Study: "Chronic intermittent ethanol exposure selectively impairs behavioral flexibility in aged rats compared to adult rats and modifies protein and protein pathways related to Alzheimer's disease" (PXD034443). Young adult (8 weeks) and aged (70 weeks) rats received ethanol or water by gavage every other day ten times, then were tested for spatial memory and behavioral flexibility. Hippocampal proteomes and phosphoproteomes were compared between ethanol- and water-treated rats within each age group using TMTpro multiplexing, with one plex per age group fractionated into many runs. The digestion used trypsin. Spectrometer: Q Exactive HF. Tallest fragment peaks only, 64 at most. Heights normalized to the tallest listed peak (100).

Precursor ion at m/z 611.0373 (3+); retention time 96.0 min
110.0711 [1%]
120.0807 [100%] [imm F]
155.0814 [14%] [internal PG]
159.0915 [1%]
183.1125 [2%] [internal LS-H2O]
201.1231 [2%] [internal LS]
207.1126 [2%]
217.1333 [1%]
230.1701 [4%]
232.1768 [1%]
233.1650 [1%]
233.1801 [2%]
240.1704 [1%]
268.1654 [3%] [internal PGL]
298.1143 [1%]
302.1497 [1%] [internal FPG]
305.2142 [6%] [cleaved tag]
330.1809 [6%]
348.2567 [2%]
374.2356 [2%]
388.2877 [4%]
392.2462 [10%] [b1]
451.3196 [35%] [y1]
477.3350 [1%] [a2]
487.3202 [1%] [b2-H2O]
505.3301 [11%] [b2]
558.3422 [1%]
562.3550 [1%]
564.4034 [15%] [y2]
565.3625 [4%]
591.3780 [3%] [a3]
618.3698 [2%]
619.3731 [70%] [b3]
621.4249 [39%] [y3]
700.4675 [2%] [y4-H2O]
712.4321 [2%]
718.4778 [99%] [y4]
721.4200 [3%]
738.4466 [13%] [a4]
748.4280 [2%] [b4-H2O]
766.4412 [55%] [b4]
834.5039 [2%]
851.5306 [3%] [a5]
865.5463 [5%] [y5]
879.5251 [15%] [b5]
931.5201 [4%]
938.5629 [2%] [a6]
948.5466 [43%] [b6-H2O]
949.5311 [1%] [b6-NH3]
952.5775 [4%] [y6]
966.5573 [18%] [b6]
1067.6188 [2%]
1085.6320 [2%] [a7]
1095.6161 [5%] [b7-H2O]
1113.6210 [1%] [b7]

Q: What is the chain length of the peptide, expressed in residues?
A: Peptide length = 11 residues.

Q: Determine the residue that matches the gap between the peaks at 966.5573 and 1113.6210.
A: With a residue mass of 147.0684, phenylalanine (F) matches the gap of 147.0637.

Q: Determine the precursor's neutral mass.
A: Evaluating 3 × (m/z − 1.00728) gives 1830.090 Da.

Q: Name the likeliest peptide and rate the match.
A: (tmtpro)-SLNFLSFPGLK(tmtpro) (prob. 0.99)

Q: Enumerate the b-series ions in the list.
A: b1, b2, b3, b4, b5, b6 and b7.

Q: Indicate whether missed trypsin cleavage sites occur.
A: Missed cleavages: none.

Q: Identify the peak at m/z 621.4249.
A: The signal at m/z 621.4249 is annotated y3: the last 3 residues (GLK), charge 1+.

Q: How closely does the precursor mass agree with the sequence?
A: Expected m/z 611.0373; deviation 0.0 ppm.